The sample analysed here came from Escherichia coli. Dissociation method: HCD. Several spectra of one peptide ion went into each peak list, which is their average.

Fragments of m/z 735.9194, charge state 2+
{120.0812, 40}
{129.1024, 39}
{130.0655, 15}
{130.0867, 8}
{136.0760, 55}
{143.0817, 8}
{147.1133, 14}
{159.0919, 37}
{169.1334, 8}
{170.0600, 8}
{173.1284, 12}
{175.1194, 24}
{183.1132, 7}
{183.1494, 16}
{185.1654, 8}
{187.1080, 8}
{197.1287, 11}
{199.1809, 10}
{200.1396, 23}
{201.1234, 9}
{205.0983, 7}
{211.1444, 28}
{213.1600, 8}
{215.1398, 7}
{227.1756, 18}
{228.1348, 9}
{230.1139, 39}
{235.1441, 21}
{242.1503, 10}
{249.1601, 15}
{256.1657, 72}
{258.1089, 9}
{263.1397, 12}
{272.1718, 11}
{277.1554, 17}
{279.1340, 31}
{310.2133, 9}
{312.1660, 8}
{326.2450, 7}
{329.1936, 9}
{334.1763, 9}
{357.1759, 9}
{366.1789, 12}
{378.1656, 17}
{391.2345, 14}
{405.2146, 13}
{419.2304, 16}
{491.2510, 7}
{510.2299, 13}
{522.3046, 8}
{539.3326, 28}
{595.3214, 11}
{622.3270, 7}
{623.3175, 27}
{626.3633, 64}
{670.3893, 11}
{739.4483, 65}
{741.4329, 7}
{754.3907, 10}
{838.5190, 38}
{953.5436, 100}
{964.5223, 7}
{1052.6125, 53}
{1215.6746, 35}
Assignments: 136.0760 -> imm. Y, 143.0817 -> b2, 173.1284 -> IS-CO internal, 175.1194 -> y1, 183.1132 -> IS-H2O internal, 183.1494 -> PL-CO internal, 185.1654 -> VI-CO internal, 201.1234 -> IS internal, 211.1444 -> PL internal, 213.1600 -> VI internal, 235.1441 -> YV-CO internal, 249.1601 -> IY-CO internal, 256.1657 -> b3, 263.1397 -> YV internal, 272.1718 -> y2, 277.1554 -> IY internal, 312.1660 -> y3-NH3, 329.1936 -> y3, 378.1656 -> YVD internal, 391.2345 -> a4, 419.2304 -> b4, 491.2510 -> IYVD internal, 522.3046 -> y5-NH3, 539.3326 -> y5, 626.3633 -> y6, 739.4483 -> y7, 838.5190 -> y8, 953.5436 -> y9, 1052.6125 -> y10, 1215.6746 -> y11
Best match: AAIYVDVISPLGPR (very high)
Elemental formula: C68H111N17O19
Explained intensity: 61%
Cleavages seen: 11 of 13
From protein: High frequency lysogenization protein HflD (hflD, P25746)